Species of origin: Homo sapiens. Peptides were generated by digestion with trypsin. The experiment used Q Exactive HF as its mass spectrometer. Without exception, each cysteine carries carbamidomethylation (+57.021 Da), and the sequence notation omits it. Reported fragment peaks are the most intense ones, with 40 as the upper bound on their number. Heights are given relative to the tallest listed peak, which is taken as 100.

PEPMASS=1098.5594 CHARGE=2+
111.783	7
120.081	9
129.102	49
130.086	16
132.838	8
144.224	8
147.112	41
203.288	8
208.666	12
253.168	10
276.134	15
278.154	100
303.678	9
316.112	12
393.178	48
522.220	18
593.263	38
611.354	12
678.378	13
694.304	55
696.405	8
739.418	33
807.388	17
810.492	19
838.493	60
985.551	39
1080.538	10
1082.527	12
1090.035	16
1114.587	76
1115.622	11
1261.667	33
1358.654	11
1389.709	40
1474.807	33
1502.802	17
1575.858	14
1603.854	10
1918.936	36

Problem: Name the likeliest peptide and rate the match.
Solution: IRQNVQVFEFQLTAEDMK (very high, 99%)

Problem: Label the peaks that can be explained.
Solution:
120.08  Imm-F
129.10  y1-H2O
130.09  y1-NH3
147.11  y1
253.17  b2-NH3
276.13  int(FQ)
278.15  y2
316.11  int(AED)
393.18  y3
522.22  y4
593.26  y5
611.35  b5
694.30  y6
739.42  b6
807.39  y7
810.49  a7
838.49  b7
985.55  b8
1082.53  y9
1090.04  p-NH3^2
1114.59  b9
1261.67  b10
1389.71  b11
1474.81  a12
1502.80  b12
1575.86  a13
1603.85  b13
1918.94  b16

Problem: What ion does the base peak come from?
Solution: m/z 278.154 is due to y2, that is, the last 2 residues (MK), charge 1+.

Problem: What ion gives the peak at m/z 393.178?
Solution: The peak at m/z 393.178 comes from y3, that is, the last 3 residues (DMK), charge 1+.